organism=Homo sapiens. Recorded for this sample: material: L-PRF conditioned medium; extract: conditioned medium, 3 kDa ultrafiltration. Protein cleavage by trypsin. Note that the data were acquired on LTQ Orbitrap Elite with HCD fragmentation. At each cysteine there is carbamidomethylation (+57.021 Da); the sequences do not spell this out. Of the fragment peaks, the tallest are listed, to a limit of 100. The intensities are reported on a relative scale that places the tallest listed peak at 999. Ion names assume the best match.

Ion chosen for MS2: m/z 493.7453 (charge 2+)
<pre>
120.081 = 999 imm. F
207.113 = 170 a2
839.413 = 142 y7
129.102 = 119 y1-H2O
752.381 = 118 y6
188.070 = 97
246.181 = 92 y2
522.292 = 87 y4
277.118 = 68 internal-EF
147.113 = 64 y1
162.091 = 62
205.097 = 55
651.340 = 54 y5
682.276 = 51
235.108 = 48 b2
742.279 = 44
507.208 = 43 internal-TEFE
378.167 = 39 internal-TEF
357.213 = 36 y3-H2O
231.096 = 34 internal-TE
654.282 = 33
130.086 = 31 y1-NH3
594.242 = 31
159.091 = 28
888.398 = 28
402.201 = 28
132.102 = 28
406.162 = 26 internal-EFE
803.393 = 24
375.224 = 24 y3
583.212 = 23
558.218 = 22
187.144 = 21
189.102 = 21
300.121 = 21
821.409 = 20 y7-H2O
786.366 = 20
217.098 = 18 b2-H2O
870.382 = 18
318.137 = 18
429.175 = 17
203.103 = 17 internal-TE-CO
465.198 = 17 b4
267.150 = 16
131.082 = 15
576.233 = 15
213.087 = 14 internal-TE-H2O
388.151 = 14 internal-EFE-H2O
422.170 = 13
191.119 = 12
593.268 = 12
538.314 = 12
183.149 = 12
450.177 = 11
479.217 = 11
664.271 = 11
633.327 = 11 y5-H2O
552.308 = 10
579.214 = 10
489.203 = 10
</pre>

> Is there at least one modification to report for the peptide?
No, nothing to report.

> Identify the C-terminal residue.
K, lysine.

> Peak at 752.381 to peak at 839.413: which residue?
A gap of 87.032 fits serine (S), residue mass 87.032.

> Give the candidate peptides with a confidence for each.
FSTEFEVK, probability 0.99

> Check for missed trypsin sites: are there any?
Zero.